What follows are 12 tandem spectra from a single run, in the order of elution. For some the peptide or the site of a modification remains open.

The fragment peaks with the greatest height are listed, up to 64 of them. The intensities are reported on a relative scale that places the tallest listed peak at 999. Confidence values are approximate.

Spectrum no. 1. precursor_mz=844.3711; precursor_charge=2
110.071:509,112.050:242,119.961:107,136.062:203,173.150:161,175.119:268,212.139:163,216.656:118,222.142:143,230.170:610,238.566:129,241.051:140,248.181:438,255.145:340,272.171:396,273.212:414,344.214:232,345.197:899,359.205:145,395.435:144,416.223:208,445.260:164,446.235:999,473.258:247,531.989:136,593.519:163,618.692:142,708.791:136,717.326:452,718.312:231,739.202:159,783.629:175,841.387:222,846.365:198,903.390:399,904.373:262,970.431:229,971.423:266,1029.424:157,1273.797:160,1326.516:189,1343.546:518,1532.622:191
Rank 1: [+229.1629]-NEEDEGHSN[+0.9840]SSPR, 95%
Intensity explained: 47%
Protein: Heterogeneous nuclear ribonucleoprotein D0 (HNRNPD, Q14103)
Protein positions: 73-85
Protein's organism: Homo sapiens
Measured neutral mass: 1686.728 Da
What each peak is:
y1: 175.119
y2: 272.171
y3: 359.205
y4: 446.235
y9: 971.423
b1: 344.214
b2: 473.258
b4: 717.326
b5: 846.365
b6: 903.390
b11²⁺: 708.791
y2-NH3: 255.145
y12-H2O: 1326.516
a2: 445.260
immonium H: 110.071
whole tag: 230.170

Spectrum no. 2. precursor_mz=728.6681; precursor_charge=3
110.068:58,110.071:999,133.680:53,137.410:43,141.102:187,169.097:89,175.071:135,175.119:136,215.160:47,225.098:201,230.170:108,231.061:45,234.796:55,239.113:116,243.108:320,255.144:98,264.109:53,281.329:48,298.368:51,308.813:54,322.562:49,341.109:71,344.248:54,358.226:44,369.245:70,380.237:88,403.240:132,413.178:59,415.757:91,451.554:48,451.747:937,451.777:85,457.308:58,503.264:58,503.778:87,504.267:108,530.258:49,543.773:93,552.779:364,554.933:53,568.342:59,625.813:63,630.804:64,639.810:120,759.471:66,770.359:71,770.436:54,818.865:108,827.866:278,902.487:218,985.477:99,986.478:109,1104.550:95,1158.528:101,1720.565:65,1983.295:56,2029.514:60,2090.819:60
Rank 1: [+229.1629]-RAQTTN[+0.9840]SN[+0.9840]SSSSSDVSTHS, 65%; or [+229.1629]-RAQ[+0.9840]TTNSN[+0.9840]SSSSSDVSTHS, 20%
Too few site-determining ions to place the modification firmly.
Protein: CLIP-associating protein 1 (CLASP1, Q7Z460)
Protein positions: 1520-1538
Protein's organism: Homo sapiens
Measured neutral mass: 2182.982 Da
What each peak is, assuming the first:
y2: 243.108
y5: 530.258
b2: 457.308
b6: 902.487
b6²⁺: 451.747
b8: 1104.550
b8²⁺: 552.779
b10²⁺: 639.810
b13²⁺: 770.359
b14²⁺: 827.866
y2-H2O: 225.098
y4-H2O: 413.178
b3-NH3: 568.342
b5-NH3: 770.436
b8-H2O²⁺: 543.773
b10-H2O²⁺: 630.804
b14-H2O²⁺: 818.865
int. SS: 175.071
int. TH: 239.113
immonium H: 110.071
whole tag: 230.170

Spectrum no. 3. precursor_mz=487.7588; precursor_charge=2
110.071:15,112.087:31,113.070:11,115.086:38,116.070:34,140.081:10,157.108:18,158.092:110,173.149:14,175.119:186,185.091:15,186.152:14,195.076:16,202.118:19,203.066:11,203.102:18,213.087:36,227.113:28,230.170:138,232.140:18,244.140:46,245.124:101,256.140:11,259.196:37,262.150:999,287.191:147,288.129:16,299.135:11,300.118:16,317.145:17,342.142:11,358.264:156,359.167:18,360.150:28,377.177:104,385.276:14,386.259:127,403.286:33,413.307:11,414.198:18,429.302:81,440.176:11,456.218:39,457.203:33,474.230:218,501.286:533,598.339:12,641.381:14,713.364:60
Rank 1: [+229.1629]-GVDPN[+0.9840]SR, 99%
Intensity explained: 87%
Protein: Jupiter microtubule associated homolog 1 (JPT1, Q9UK76)
Protein positions: 9-15
Protein's organism: Homo sapiens
Measured neutral mass: 973.503 Da
What each peak is:
y1: 175.119
y2: 262.150
y3: 377.177
y4: 474.230
b1: 287.191
b2: 386.259
b3: 501.286
b4: 598.339
b5: 713.364
y1-H2O: 157.108
y1-NH3: 158.092
y2-H2O: 244.140
y2-NH3: 245.124
y3-H2O: 359.167
y3-NH3: 360.150
y4-H2O: 456.218
y4-NH3: 457.203
a1: 259.196
a2: 358.264
int. DP-CO: 185.091
int. N[+0.9840]S: 203.066
int. DP: 213.087
int. PN[+0.9840]S: 300.118
immonium R-NH3: 112.087
whole tag: 230.170

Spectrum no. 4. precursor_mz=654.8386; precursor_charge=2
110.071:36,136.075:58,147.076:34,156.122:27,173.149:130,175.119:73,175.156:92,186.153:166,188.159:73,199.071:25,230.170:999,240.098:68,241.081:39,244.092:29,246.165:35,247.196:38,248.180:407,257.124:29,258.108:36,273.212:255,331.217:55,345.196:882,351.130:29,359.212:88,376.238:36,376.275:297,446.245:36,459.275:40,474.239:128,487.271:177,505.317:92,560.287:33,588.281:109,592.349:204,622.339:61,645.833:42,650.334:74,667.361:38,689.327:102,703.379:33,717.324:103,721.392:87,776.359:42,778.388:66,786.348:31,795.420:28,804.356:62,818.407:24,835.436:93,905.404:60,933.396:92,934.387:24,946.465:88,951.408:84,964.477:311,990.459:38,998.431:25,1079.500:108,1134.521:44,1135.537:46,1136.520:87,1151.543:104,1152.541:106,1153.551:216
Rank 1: [+229.1629]-N[+0.9840]ENESEK[+229.1629], 99%
Intensity explained: 55%
Measured neutral mass: 1307.663 Da
What each peak is:
y1: 376.275
y2: 505.317
y3: 592.349
y4: 721.392
y5: 835.436
y6: 964.477
b1: 345.196
b2: 474.239
b3: 588.281
b4: 717.324
b5: 804.356
b6: 933.396
y4-H2O: 703.379
y5-NH3: 818.407
y6-H2O: 946.465
b5-H2O: 786.348
a2: 446.245
a3: 560.287
a4: 689.327
a5: 776.359
a6: 905.404
p-H2O²⁺: 645.833
whole tag: 230.170

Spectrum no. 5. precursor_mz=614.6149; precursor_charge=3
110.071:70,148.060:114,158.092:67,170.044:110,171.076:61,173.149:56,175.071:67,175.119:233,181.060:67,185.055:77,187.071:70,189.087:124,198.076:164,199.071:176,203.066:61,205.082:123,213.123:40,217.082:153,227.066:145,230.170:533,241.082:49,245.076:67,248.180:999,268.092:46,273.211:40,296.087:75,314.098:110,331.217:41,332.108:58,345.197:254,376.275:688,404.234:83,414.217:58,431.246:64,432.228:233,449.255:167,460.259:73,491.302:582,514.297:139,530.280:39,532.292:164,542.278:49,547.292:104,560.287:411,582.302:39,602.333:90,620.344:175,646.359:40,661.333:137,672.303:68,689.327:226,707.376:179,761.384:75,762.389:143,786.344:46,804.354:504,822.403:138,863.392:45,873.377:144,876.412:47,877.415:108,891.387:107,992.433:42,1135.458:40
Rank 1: [+229.1629]-N[+0.9840]SQEDSEDSEDK[+229.1629], 98%
Intensity explained: 63%
Protein: Nuclear ubiquitous casein and cyclin-dependent kinase substrate 1 (NUCKS1, Q9H1E3)
Protein positions: 53-64
Protein's organism: Homo sapiens
Measured neutral mass: 1840.823 Da
What each peak is:
y1: 376.275
y2: 491.302
y3: 620.344
y4: 707.376
y5: 822.403
b1: 345.197
b2: 432.228
b3: 560.287
b4: 689.327
b5: 804.354
b6: 891.387
b8: 1135.458
y3-H2O: 602.333
b2-H2O: 414.217
b3-H2O: 542.278
b4-NH3: 672.303
b5-H2O: 786.344
b6-H2O: 873.377
a2: 404.234
a3: 532.292
a4: 661.333
a6: 863.392
int. DS-CO: 175.071
int. DS-H2O: 185.055
int. SE-CO: 189.087
int. SE-H2O: 199.071
int. DS: 203.066
int. SE: 217.082
int. ED-H2O: 227.066
int. ED: 245.076
int. EDS-H2O: 314.098
int. EDS: 332.108
whole tag: 230.170

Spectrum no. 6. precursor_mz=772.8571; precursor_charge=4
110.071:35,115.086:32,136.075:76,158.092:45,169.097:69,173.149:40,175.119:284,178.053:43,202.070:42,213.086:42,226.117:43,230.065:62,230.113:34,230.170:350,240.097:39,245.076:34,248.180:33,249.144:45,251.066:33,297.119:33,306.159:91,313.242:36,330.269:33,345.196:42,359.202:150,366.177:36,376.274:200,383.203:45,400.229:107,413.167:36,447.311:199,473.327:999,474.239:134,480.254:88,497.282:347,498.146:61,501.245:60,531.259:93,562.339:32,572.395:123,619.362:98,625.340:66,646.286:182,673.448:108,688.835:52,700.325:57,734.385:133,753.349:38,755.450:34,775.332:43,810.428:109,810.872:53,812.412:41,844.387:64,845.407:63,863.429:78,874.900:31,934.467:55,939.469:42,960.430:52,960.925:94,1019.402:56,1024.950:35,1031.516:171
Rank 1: [+229.1629]-EDGN[+0.9840]EEDK[+229.1629]ENQGDETQ[+0.9840]GQQPPQR, 40%; or [+229.1629]-EDGN[+0.9840]EEDK[+229.1629]ENQGDETQGQQPPQR as its M+1 isotope, 30%; or [+229.1629]-EDGN[+0.9840]EEDK[+229.1629]EN[+0.9840]QGDETQGQQPPQR, 15%; or [+229.1629]-EDGN[+0.9840]EEDK[+229.1629]ENQGDETQGQ[+0.9840]QPPQR, 5%
Protein: Y-box-binding protein 1 (YBX1, P67809)
Protein positions: 257-279
Protein's organism: Homo sapiens
Measured neutral mass: 3087.399 Da
What each peak is, assuming the first:
y1: 175.119
y3: 400.229
y4: 497.282
y4²⁺: 249.144
y5: 625.340
y7: 810.428
y8: 939.469
b2: 474.239
b3: 531.259
b4: 646.286
b5: 775.332
b7: 1019.402
b8²⁺: 688.835
b9²⁺: 753.349
b13²⁺: 960.430
b14²⁺: 1024.950
y1-NH3: 158.092
y3-NH3: 383.203
y4-NH3: 480.254
whole tag: 230.170
b13²⁺+i: 960.925

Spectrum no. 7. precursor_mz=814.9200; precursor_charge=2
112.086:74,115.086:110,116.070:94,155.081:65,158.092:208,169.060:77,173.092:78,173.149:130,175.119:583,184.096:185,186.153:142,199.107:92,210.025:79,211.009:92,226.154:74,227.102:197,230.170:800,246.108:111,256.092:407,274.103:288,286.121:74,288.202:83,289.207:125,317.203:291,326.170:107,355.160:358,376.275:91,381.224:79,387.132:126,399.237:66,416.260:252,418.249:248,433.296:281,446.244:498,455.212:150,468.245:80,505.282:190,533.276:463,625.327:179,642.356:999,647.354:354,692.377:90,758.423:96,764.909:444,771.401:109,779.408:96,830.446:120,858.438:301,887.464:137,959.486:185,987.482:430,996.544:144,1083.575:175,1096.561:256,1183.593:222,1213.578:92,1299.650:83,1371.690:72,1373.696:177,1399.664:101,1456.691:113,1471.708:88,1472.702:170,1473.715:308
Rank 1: [+229.1629]-SESPK[+100.0160]EPEQLR, 90%
Intensity explained: 60%
Measured neutral mass: 1627.825 Da
What each peak is:
y1: 175.119
y2: 288.202
y3: 416.260
y5: 642.356
y6: 771.401
y8: 1096.561
y9: 1183.593
b1: 317.203
b2: 446.244
b3: 533.276
b5: 858.438
b6: 987.482
b8: 1213.578
y1-NH3: 158.092
y3-NH3: 399.237
y5-NH3: 625.327
a1: 289.207
a2: 418.249
a3: 505.282
a5: 830.446
a6: 959.486
int. EP-CO: 199.107
int. EP: 227.102
int. PK[+100.0160]: 326.170
int. PEQ: 355.160
int. PK[+100.0160]E: 455.212
int. PEQL: 468.245
immonium R-NH3: 112.086
whole tag: 230.170

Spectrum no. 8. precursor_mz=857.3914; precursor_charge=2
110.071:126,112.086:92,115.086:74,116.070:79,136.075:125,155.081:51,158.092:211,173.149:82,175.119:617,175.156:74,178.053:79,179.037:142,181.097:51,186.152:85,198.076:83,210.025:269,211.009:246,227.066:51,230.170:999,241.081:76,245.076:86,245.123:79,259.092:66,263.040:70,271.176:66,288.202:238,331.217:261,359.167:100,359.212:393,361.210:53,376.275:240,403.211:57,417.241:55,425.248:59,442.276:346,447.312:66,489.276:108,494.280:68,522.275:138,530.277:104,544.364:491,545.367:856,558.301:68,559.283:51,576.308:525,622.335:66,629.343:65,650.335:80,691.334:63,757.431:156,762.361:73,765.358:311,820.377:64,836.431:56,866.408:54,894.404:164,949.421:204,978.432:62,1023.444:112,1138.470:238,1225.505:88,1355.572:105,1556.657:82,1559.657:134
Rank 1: [+229.1629]-EYQN[+0.9840]EEDSLGGSR, 98%
Intensity explained: 54%
Protein: 2-methoxy-6-polyprenyl-1,4-benzoquinol methylase, mitochondrial (COQ5, Q5HYK3)
Protein positions: 154-166
Protein's organism: Homo sapiens
Measured neutral mass: 1712.768 Da
What each peak is:
y1: 175.119
y5: 489.276
y6: 576.308
y7: 691.334
y8: 820.377
y9: 949.421
y12: 1355.572
b1: 359.212
b2: 522.275
b3: 650.335
b4: 765.358
b5: 894.404
b6: 1023.444
b7: 1138.470
b8: 1225.505
y1-NH3: 158.092
y2-NH3: 245.123
y4-NH3: 359.167
y6-H2O: 558.301
y6-NH3: 559.283
a1: 331.217
a2: 494.280
a3: 622.335
a5: 866.408
int. N[+0.9840]E-H2O: 227.066
int. EE-H2O: 241.081
int. N[+0.9840]E: 245.076
int. EE: 259.092
immonium R-NH3: 112.086
immonium Y: 136.075
whole tag: 230.170

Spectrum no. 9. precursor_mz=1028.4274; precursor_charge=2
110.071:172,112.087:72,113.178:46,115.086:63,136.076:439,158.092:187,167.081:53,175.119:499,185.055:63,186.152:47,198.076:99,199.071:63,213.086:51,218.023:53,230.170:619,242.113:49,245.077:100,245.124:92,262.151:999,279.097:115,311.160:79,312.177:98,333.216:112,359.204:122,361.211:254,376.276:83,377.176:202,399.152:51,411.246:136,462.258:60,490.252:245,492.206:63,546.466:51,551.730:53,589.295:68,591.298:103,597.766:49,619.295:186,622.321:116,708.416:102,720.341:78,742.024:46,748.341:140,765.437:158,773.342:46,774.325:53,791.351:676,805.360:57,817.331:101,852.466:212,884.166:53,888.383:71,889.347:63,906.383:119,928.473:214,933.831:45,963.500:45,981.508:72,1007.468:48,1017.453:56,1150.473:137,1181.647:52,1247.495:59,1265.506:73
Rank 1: [+229.1629]-MEEEGTEDN[+0.9840]GLEDDSR, 90%
Intensity explained: 60%
Protein: Scaffold attachment factor B2 (SAFB2, Q14151)
Protein positions: 95-110
Protein's organism: Homo sapiens
Measured neutral mass: 2054.840 Da
What each peak is:
y1: 175.119
y2: 262.151
y3: 377.176
y4: 492.206
y7: 791.351
y8: 906.383
b1: 361.211
b2: 490.252
b3: 619.295
b4: 748.341
b5: 805.360
b8: 1150.473
b9: 1265.506
y1-NH3: 158.092
y2-NH3: 245.124
y7-H2O: 773.342
y7-NH3: 774.325
y8-NH3: 889.347
b9-H2O: 1247.495
a1: 333.216
a2: 462.258
a3: 591.298
a4: 720.341
int. ED: 245.077
immonium R-NH3: 112.087
whole tag: 230.170

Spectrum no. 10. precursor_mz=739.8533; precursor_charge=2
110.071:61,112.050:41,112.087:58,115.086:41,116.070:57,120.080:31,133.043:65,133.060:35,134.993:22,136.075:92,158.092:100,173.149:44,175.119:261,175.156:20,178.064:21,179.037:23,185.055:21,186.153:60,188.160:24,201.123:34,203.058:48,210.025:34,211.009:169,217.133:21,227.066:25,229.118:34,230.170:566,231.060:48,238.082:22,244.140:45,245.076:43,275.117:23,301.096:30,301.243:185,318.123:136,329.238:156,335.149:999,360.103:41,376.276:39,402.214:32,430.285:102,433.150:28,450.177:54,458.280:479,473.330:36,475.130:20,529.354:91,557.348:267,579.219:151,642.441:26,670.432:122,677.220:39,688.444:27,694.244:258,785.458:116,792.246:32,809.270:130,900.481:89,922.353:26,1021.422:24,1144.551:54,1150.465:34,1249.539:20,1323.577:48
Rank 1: [+229.1629]-VEVLN[+0.9840]DEDC[+57.0215]R, 99%
Intensity explained: 81%
Protein: Nucleoredoxin (NXN, Q6DKJ4)
Protein positions: 294-303
Protein's organism: Homo sapiens
Measured neutral mass: 1477.692 Da
What each peak is:
y1: 175.119
y2: 335.149
y3: 450.177
y4: 579.219
y5: 694.244
y6: 809.270
y7: 922.353
y8: 1021.422
y9: 1150.465
b1: 329.238
b2: 458.280
b3: 557.348
b4: 670.432
b5: 785.458
b6: 900.481
b8: 1144.551
y1-NH3: 158.092
y2-NH3: 318.123
y3-NH3: 433.150
y5-NH3: 677.220
y6-NH3: 792.246
a1: 301.243
a2: 430.285
a3: 529.354
a4: 642.441
int. EV-CO: 201.123
int. DE-H2O: 227.066
int. EV: 229.118
int. N[+0.9840]D: 231.060
int. DE: 245.076
int. N[+0.9840]DE: 360.103
int. N[+0.9840]DED: 475.130
immonium R-NH3: 112.087
immonium C(cam): 133.043
whole tag: 230.170

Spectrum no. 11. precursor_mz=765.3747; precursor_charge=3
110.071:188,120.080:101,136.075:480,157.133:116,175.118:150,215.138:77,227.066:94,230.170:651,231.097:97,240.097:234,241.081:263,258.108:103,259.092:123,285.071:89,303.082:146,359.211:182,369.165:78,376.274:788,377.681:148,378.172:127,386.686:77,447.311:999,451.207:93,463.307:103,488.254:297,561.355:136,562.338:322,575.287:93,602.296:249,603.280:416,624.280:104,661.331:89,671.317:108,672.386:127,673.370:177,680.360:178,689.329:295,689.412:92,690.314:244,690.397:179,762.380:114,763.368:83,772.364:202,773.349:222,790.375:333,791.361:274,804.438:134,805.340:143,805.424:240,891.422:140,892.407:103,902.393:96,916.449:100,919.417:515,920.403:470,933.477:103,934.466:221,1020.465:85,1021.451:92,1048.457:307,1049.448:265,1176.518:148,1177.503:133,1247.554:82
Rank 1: [+229.1629]-EENSTEEQALEDQN[+0.9840]AK[+229.1629], 90%; or [+229.1629]-EENSTEEQALEDQ[+0.9840]NAK[+229.1629], 5%
Too few site-determining ions to place the modification firmly.
Intensity explained: 61%
Protein: Something about silencing protein 10 (UTP3, Q9NQZ2)
Protein positions: 393-408
Protein's organism: Homo sapiens
Measured neutral mass: 2293.102 Da
What each peak is, assuming the first:
y1: 376.274
y2: 447.311
y3: 562.338
y4: 690.397
y5: 805.424
y6: 934.466
b1: 359.211
b2: 488.254
b3: 602.296
b4: 689.329
b5: 790.375
b6: 919.417
b7: 1048.457
b8: 1176.518
b9: 1247.554
y4-H2O: 672.386
y4-NH3: 673.370
y6-H2O: 916.449
b4-H2O: 671.317
b5-H2O: 772.364
b5-NH3: 773.349
b6-NH3: 902.393
a4: 661.331
a5: 762.380
a6: 891.422
a7: 1020.465
int. TE: 231.097
int. EQ-H2O: 240.097
int. EE-H2O: 241.081
int. EQ: 258.108
int. EE: 259.092
whole tag: 230.170

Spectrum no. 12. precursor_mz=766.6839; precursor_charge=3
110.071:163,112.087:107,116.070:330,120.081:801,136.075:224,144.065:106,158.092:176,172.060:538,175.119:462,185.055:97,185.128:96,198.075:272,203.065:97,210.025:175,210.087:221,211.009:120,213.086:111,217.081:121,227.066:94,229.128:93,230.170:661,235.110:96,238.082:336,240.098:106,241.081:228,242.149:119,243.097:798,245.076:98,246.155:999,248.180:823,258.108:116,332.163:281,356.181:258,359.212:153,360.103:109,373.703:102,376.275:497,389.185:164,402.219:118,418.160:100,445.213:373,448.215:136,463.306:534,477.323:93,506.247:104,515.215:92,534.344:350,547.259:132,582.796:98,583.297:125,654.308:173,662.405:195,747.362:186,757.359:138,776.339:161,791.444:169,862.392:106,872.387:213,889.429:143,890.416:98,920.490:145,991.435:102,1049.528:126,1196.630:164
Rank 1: [+229.1629]-GDRSEDFGVN[+0.9840]EDLADSDAR, 40%
Measured neutral mass: 2297.030 Da
What each peak is:
y1: 175.119
y2: 246.155
y4: 448.215
y7: 747.362
y8: 862.392
y9: 991.435
b2: 402.219
b6: 889.429
b6²⁺: 445.213
b8²⁺: 547.259
b10²⁺: 654.308
b12²⁺: 776.339
y1-NH3: 158.092
y2-NH3: 229.128
b5-NH3: 757.359
b6-NH3: 872.387
int. N[+0.9840]ED: 360.103
immonium R-NH3: 112.087
immonium F: 120.081
whole tag: 230.170

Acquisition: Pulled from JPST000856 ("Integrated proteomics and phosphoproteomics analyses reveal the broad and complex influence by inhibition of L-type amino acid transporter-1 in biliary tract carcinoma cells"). The sample was sourced from Homo sapiens. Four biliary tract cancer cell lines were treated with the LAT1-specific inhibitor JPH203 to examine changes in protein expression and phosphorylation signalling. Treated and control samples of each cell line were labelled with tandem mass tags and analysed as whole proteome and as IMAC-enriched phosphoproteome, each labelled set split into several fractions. Experimental condition: strain: KKU-055; material: biliary tract cancer cells; extract: whole proteome. Proteolysis: trypsin. The mass spectrometer used for acquisition was Q Exactive.